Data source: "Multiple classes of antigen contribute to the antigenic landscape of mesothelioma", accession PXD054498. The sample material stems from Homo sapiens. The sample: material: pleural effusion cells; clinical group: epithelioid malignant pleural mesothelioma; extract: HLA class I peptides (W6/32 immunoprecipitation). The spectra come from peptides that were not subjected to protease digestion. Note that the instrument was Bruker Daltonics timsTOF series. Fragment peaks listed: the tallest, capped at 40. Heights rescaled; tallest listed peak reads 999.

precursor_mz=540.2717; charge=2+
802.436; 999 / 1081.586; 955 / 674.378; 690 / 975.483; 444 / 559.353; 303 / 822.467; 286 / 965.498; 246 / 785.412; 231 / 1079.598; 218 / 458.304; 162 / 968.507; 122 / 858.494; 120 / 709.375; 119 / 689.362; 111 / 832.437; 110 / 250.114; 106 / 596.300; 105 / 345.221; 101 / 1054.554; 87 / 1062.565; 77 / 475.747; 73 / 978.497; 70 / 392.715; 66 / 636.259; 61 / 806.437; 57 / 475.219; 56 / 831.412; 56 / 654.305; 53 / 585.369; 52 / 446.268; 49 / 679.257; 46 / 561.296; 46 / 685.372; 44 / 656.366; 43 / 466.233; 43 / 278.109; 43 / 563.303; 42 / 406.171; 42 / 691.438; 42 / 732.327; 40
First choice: NYQDTIGRL
Confidence: 99%
Alternatives: nothing close
Modifications: none | Elemental formula: C46H74N14O16 | Error: -11.0 ppm | Explained intensity: 46% | Bond coverage: 6 of 8 | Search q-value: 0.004 | Source protein: Vimentin (VIM, P08670) | Position in protein: 357-365
Ion assignments:
802.44: y7
674.38: y6
559.35: y5
965.50: y8
785.41: y7-NH3
458.30: y4
250.11: a2
345.22: y3
392.72: y7-H2O²⁺
656.37: y6-H2O
278.11: b2
406.17: b3